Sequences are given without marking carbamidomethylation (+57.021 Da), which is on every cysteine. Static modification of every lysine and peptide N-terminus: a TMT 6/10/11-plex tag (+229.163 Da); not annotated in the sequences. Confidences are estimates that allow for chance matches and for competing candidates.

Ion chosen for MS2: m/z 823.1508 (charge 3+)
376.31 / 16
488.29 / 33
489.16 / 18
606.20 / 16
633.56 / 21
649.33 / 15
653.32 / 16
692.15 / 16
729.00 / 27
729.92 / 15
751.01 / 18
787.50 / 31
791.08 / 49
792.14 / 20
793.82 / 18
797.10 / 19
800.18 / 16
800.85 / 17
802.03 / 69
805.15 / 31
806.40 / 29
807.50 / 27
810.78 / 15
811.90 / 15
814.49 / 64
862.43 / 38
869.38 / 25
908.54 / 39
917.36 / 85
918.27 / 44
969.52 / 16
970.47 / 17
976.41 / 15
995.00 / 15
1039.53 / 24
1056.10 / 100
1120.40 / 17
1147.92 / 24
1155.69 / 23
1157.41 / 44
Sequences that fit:
  GAPVVSEVAPNPLIGRPPVAAAR, probability 0.60
  QPSLHKM(ox)SIMGHRIK isolated at M+1, probability 0.05
The evidence is split between these peptides.
What each peak is for the first candidate: 653.32 (b5), 787.50 (b14(2+)), 800.18 (y16(2+)), 869.38 (b7), 1039.53 (b9), 1056.10 (y21(2+))

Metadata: Sample origin: Paratrimastix pyriformis. Conditions of this sample: material: cells; tmt channels: differential centrifugation subcellular fractions (LOPIT). Digestion: trypsin. The measurements used Orbitrap Fusion as the mass spectrometer and CID for fragmentation. Low-resolution MS/MS; allow 0.5 m/z on fragment masses.